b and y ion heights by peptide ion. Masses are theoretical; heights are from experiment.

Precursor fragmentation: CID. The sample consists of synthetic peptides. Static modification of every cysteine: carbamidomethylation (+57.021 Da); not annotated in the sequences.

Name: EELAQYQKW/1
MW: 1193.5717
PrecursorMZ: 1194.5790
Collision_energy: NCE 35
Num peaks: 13
333.192 3 y2
372.177 7 b3
443.214 13 b4
461.251 18 y3
571.272 24 b5
624.314 66 y4
734.336 100 b6
752.373 31 y5
823.410 52 y6
862.394 97 b7
936.494 92 y7
990.489 44 b8
1065.536 28 y8

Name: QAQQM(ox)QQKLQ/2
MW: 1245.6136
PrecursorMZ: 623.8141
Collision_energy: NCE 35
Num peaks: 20
260.160 15 y2
322.690 2 y5(2+)
328.162 2 b3
388.255 13 y3
460.237 6 y7(2+)
494.237 4 b8(2+)
516.314 56 y4
524.266 11 y8(2+)
550.779 100 b9(2+)
559.785 30 y9(2+)
603.255 7 b5
644.373 7 y5
731.314 6 b6
791.408 9 y6
859.373 9 b7
919.467 4 y7
987.468 17 b8
1047.525 2 y8
1100.552 13 b9
1118.562 2 y9

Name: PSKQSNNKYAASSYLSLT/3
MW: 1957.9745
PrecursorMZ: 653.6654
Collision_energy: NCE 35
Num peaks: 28
233.150 3 y2
320.182 2 y3
433.266 1 y4
441.246 1 b4
442.733 9 b8(2+)
524.265 8 b9(2+)
559.783 12 b10(2+)
595.302 12 b11(2+)
596.329 8 y5
602.316 11 y11(2+)
638.818 5 b12(2+)
642.321 39 b6
682.334 4 b13(2+)
683.361 1 y6
716.359 1 y13(2+)
756.363 3 b7
759.875 2 y14(2+)
763.865 16 b14(2+)
770.393 2 y7
820.407 59 b15(2+)
823.905 6 y15(2+)
841.430 2 y8
863.923 88 b16(2+)
884.458 2 b8
887.952 1 y16(2+)
912.467 8 y9
920.465 100 b17(2+)
931.468 2 y17(2+)

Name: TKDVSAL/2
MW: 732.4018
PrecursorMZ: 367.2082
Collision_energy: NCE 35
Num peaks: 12
132.102 35 y1
203.139 16 y2
230.150 16 b2
290.171 23 y3
301.661 7 b6(2+)
345.177 8 b3
389.239 1 y4
444.245 27 b4
504.266 18 y5
531.277 20 b5
602.314 100 b6
632.361 2 y6

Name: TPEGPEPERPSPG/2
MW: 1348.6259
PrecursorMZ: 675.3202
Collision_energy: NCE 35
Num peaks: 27
199.108 4 b2
321.664 2 y6(2+)
328.150 12 b3
370.190 10 y7(2+)
385.172 9 b4
482.225 2 b5
483.238 12 y9(2+)
497.235 8 b9(2+)
511.749 19 y10(2+)
513.278 21 y5
545.762 6 b10(2+)
576.270 15 y11(2+)
589.278 13 b11(2+)
611.267 57 b6
624.796 95 y12(2+)
637.804 3 b12(2+)
642.321 13 y6
708.320 4 b7
739.373 100 y7
837.362 7 b8
868.416 7 y8
965.469 66 y9
993.464 19 b9
1022.490 92 y10
1090.516 3 b10
1151.533 17 y11
1177.548 9 b11

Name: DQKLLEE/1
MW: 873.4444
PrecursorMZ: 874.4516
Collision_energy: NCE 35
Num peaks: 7
372.188 13 b3
485.272 52 b4
503.271 3 y4
598.356 80 b5
631.366 30 y5
727.398 100 b6
759.425 95 y6

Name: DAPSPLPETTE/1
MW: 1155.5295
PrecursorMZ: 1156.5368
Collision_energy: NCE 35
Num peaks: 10
576.251 62 y5
581.293 4 b6
689.335 4 y6
786.388 59 y7
807.388 7 b8
873.420 2 y8
908.436 12 b9
970.473 100 y9
1009.484 21 b10
1041.510 5 y10

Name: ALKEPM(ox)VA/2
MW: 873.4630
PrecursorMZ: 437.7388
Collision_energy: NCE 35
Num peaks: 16
185.128 18 b2
189.123 7 y2
270.163 2 b5(2+)
313.223 4 b3
336.159 2 y3
343.681 20 b6(2+)
345.678 1 y6(2+)
393.215 100 b7(2+)
402.220 12 y7(2+)
442.266 3 b4
539.319 1 b5
562.254 7 y5
686.354 23 b6
690.349 62 y6
785.423 2 b7
803.433 1 y7

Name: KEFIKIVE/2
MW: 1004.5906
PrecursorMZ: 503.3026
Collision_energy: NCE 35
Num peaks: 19
148.060 9 y1
247.129 35 y2
258.145 18 b2
301.200 2 y5(2+)
323.700 2 b5(2+)
360.213 8 y3
374.734 2 y6(2+)
380.242 3 b6(2+)
405.213 7 b3
429.776 93 b7(2+)
439.255 7 y7(2+)
488.308 27 y4
518.297 31 b4
601.392 29 y5
646.392 29 b5
748.460 73 y6
759.476 41 b6
858.545 35 b7
877.503 100 y7

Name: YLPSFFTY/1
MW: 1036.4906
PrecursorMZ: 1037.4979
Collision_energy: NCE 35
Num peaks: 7
461.239 2 b4
577.266 2 y4
608.308 8 b5
755.376 24 b6
761.350 100 y6
856.424 21 b7
874.435 1 y7

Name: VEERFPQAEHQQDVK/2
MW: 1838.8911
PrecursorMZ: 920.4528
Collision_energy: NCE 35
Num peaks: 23
514.262 4 b4
612.294 1 b10(2+)
617.325 2 y5
661.330 5 b5
676.323 6 b11(2+)
740.352 6 b12(2+)
741.876 8 y12(2+)
754.384 9 y6
797.866 100 b13(2+)
806.397 35 y13(2+)
847.400 38 b14(2+)
870.919 1 y14(2+)
883.427 2 y7
886.442 5 b7
954.464 3 y8
957.479 4 b8
1086.521 13 b9
1179.575 5 y10
1223.580 9 b10
1326.644 3 y11
1351.639 4 b11
1479.698 2 b12
1594.724 6 b13